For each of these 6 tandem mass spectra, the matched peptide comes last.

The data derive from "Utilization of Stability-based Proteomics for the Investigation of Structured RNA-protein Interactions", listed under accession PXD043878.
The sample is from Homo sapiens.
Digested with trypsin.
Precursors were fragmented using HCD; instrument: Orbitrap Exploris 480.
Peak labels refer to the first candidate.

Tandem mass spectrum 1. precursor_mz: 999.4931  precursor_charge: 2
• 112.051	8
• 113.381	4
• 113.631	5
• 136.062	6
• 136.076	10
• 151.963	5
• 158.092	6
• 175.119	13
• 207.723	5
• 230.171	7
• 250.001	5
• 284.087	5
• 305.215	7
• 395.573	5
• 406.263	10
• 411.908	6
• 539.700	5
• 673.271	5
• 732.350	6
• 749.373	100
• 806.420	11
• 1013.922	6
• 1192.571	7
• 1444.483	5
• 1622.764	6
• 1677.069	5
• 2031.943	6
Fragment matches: {"y1 +R": 175.12, "y6": 749.37, "y10": 1192.57, "b1 +(+304.21)-T": 406.26, "b5": 806.42, "y1-NH3": 158.09, "y6-NH3": 732.35, "Y immonium": 136.08, "intact tag": 305.22}
Leading candidate: (+304.21)-TVEGDINTDPWAGYR
Match confidence: strong
Close rivals: none in contention
Calculated mass: 1996.9815 Da
Cleavages seen: 4 of 14
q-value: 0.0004

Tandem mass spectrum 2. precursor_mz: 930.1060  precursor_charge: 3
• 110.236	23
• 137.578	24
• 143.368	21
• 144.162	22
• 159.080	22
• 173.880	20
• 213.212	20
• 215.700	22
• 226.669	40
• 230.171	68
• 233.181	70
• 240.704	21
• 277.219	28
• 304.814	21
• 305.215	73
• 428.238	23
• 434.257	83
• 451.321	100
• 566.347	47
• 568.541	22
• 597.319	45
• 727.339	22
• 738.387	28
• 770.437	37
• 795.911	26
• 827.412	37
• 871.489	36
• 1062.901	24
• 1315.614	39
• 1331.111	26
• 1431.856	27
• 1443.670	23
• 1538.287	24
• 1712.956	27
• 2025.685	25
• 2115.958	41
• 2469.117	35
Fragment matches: {"y1 +K(+304.21)": 451.32, "y2 +D": 566.35, "y4 +GF": 770.44, "y5 +T": 871.49, "b1 +(+304.21)-E": 434.26, "b2 +Y": 597.32, "b4 +TE": 827.41, "b9-H2O++": 727.34, "intact tag": 305.22}
Leading candidate: (+304.21)-EYTEETEEREESTTGFDK(+304.21)
Match confidence: strong
Close rivals: none in contention
Calculated mass: 2787.3220 Da
Cleavages seen: 7 of 17
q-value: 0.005

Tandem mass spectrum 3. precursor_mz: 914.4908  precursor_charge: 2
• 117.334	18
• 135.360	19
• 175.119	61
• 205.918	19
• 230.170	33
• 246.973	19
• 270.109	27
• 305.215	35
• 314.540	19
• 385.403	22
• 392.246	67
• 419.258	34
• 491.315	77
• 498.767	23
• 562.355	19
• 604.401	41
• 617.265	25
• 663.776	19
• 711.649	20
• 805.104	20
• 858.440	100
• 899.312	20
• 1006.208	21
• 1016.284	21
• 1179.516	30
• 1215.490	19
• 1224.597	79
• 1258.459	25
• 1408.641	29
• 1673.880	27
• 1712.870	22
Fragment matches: {"y1 +R": 175.12, "y8": 858.44, "y12": 1224.60, "b1 +(+304.21)-S": 392.25, "b2 +V": 491.32, "b3 +L": 604.40, "GPD internal": 270.11, "intact tag": 305.22}
Leading candidate: (+304.21)-SVLPGPDGNINSPTR
Match confidence: strong
Close rivals: none in contention
Calculated mass: 1826.9811 Da
Cleavages seen: 5 of 14
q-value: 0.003

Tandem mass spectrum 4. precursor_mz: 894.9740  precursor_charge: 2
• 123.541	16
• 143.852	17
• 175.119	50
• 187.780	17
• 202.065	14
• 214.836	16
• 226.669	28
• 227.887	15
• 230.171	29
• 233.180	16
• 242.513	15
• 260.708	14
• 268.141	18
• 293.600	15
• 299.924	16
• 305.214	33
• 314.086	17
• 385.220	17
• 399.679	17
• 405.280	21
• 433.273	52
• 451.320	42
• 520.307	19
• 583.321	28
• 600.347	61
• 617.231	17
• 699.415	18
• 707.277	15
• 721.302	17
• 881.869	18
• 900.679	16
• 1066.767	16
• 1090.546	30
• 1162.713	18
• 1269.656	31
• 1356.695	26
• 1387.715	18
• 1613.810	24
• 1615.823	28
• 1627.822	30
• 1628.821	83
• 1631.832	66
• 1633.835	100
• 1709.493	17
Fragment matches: {"y1 +R": 175.12, "y5": 600.35, "y6 +V": 699.42, "y14": 1269.66, "y15 +S": 1356.70, "b1 +(+304.21)-Q": 433.27, "b2 +S": 520.31, "b10": 1090.55, "b13 +VPT": 1387.72, "y3-NH3": 385.22, "y5-NH3": 583.32, "a1": 405.28, "intact tag": 305.21}
Leading candidate: (+304.21)-QSGGSSGGPAVPTVQR
Match confidence: strong
Close rivals: none in contention
Calculated mass: 1787.9451 Da
Cleavages seen: 6 of 15
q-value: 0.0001

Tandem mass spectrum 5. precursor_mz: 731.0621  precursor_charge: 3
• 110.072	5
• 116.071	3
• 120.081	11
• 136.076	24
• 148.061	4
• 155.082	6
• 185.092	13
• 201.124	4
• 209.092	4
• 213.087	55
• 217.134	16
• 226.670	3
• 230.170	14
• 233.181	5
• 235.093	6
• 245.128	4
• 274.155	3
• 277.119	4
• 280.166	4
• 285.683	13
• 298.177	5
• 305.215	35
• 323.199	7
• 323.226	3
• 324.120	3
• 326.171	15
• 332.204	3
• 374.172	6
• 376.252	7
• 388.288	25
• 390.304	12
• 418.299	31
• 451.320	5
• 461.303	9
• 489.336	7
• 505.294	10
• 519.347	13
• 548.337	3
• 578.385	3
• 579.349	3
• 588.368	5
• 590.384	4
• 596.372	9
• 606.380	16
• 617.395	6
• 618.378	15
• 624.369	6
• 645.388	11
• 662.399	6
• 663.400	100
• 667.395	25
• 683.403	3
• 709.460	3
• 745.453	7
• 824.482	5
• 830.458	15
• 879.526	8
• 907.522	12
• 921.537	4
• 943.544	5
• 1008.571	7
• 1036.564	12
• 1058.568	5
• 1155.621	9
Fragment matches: {"y1 +E": 148.06, "y2 +S": 235.09, "y3 +K(+304.21)": 667.40, "y4 +Y": 830.46, "y5 +L": 943.54, "y6 +D": 1058.57, "y7 +P": 1155.62, "b1 +(+304.21)-I": 418.30, "b2 +T": 519.35, "b3 +S": 606.38, "b4 +G": 663.40, "b6 +PF": 907.52, "b7 +E": 1036.56, "b3-H2O": 588.37, "b4-H2O": 645.39, "a1": 390.30, "a3": 578.39, "a6": 879.53, "a7": 1008.57, "GP internal": 155.08, "PD-CO internal": 185.09, "PD internal": 213.09, "PF-CO internal": 217.13, "PF internal": 245.13, "FE internal": 277.12, "PDL internal": 326.17, "PFE internal": 374.17, "YK(+304.21) internal": 596.37, "YK(+304.21)S internal": 683.40, "LYK(+304.21) internal": 709.46, "DLYK(+304.21) internal": 824.48, "PDLYK(+304.21) internal": 921.54, "F immonium": 120.08, "Y immonium": 136.08, "intact tag": 305.22}
Leading candidate: (+304.21)-ITSGPFEPDLYK(+304.21)SE
Match confidence: very strong
Close rivals: none in contention
Calculated mass: 2190.1705 Da
Cleavages seen: 12 of 13
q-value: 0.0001

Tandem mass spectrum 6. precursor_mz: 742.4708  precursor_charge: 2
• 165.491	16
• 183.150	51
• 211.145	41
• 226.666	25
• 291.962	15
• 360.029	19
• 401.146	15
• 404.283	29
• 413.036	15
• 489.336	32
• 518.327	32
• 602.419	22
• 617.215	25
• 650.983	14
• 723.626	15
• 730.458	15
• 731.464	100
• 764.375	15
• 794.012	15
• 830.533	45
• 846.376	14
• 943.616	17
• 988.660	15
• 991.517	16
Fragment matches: {"b2 +(+304.21)-AL": 489.34, "b3 +I": 602.42, "b4 +E": 731.46, "b5 +V": 830.53, "b6 +L": 943.62}
Leading candidate: (+304.21)-ALIEVLQPLIA
Match confidence: very strong
Close rivals: none in contention
Calculated mass: 1482.9346 Da
Cleavages seen: 5 of 10
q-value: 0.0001